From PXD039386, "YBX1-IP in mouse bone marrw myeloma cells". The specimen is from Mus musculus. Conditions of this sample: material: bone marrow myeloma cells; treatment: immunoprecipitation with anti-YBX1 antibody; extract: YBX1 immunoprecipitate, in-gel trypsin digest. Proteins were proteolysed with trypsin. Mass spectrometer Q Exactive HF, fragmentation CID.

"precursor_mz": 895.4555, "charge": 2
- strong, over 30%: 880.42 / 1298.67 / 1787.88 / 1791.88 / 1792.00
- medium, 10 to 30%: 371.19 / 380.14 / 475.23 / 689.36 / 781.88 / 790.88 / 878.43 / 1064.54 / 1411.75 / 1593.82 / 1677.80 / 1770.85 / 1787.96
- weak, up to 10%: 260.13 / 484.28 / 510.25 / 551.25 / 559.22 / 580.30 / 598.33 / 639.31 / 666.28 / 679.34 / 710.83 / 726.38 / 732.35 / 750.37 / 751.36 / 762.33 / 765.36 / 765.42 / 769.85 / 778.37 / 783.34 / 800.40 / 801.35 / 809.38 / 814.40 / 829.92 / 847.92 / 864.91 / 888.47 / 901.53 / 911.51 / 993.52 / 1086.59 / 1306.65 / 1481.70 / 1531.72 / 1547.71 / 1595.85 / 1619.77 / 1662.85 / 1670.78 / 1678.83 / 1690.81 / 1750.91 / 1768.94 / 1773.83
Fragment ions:
- y6, 809.38
- y7 +A, 880.42
- y9 +AI, 1064.54
- y11 +NQ, 1306.65
- b3 +[Carbamidomethyl]-IEA, 371.19
- b4 +I, 484.28
- b5 +N, 598.33
- b6 +Q, 726.38
Best hit: [Carbamidomethyl]-IEAINQAIANEYEVR
Est. probability: 35%
Other candidates: none found